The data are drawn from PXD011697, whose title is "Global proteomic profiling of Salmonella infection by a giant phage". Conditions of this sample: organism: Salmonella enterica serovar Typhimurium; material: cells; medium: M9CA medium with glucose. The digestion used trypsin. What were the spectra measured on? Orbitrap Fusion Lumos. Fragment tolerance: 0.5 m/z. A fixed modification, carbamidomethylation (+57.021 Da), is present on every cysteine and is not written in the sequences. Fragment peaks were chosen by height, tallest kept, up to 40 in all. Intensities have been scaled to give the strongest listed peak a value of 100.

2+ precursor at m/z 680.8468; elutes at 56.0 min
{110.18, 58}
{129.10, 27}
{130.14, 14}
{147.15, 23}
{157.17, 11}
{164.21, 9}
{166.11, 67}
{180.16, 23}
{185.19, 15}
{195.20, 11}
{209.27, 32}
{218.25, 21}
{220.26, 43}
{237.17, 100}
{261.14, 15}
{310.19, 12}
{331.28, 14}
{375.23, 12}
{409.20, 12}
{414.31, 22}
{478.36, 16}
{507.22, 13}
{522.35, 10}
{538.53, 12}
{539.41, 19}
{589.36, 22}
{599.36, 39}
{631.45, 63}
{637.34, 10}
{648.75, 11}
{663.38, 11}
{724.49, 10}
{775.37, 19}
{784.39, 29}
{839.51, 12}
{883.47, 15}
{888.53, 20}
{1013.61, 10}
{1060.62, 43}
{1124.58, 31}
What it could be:
- VHGDIDFVM(ox)LAK [0.99]
Mods: oxidation on M9; Molecular formula: C61H97N15O18S; Intensity explained: 51%; Backbone bonds with an ion: 10 of 11; Measured neutral mass: 1359.679 Da; Order not shown by the fragments: G3-D4
What each peak is: imm H (110.18), y1-H2O (129.10), y1 (147.15), a2 (209.27), y2 (218.25), b2 (237.17), y3 (331.28), b4 (409.20), y4 (478.36), b5 (522.35), y11 2+ (631.45), b6 (637.34), y6 (724.49), b7 (784.39), y7 (839.51), b8 (883.47), y10 (1124.58)